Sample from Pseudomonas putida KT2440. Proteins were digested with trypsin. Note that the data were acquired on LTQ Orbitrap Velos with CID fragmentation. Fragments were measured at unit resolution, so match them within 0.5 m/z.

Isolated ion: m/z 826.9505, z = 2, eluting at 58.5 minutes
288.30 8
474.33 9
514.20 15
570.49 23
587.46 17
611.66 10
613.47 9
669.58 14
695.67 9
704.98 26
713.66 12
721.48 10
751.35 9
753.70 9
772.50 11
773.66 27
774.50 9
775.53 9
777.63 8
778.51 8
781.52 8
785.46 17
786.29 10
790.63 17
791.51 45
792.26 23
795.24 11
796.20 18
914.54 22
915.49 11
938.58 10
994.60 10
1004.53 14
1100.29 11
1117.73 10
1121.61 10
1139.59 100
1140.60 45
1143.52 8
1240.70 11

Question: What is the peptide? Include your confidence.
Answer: LLADTPQTPELWLR
Chance of being right: 0.99
Next best: -

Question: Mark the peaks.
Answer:
y2	288.30
y3	474.33
b5	514.20
y9++ or y4-NH3	570.49
y4	587.46
b7-H2O	721.48
y7	914.54
y7 13C	915.49
y9-H2O	1121.61
y9	1139.59
y9 13C	1140.60
y10	1240.70

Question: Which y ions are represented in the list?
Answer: y2, y3, y4, y7, y9 and y10.

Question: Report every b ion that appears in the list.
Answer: b5.